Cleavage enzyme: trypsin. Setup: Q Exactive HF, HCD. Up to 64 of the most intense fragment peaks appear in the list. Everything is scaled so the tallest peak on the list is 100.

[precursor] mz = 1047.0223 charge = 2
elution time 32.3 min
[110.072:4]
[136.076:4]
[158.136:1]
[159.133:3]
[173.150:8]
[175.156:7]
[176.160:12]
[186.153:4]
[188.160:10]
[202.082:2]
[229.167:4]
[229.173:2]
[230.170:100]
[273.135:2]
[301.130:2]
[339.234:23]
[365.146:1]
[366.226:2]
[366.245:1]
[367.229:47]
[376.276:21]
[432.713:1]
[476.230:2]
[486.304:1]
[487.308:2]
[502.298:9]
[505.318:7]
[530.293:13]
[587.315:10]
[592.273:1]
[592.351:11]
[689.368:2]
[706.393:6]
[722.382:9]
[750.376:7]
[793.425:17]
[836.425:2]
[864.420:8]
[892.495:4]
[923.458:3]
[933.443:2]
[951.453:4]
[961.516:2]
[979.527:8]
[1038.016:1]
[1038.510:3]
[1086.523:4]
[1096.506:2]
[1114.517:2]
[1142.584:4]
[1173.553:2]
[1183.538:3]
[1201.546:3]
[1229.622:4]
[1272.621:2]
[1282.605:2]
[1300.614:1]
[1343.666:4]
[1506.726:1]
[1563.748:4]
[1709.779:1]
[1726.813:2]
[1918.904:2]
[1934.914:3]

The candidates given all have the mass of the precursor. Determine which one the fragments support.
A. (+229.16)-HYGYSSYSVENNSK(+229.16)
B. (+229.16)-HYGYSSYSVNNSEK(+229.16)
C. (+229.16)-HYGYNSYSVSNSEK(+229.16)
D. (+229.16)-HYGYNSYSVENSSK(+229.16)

Selected: C, (+229.16)-HYGYNSYSVSNSEK(+229.16). Ion matches (b and y): 9 for A, 12 for B, 22 for C and 19 for D.

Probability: 99%
Peaks accounted for: 376.276 y1, 505.318 y2, 592.351 y3, 706.393 y4, 793.425 y5, 892.495 y6, 979.527 y7, 1142.584 y8, 1229.622 y9, 1343.666 y10, 1506.726 y11, 1563.748 y12, 1726.813 y13, 367.229 b1, 530.293 b2, 587.315 b3, 750.376 b4, 864.420 b5, 951.453 b6, 1114.517 b7, 1201.546 b8, 1300.614 b9, 487.308 y2-H2O, 689.368 y4-NH3, 961.516 y7-H2O, 1709.779 y13-NH3, 933.443 b6-H2O, 1096.506 b7-H2O, 1183.538 b8-H2O, 592.273 b8-H2O++, 1282.605 b9-H2O, 339.234 a1, 502.298 a2, 722.382 a4, 836.425 a5, 923.458 a6, 1086.523 a7, 1173.553 a8, 1272.621 a9, 1038.016 precursor-H2O++, 1038.510 precursor-NH3++, 202.082 int(NS), 365.146 int(YNS), 110.072 imm H, 136.076 imm Y, 230.170 intact tag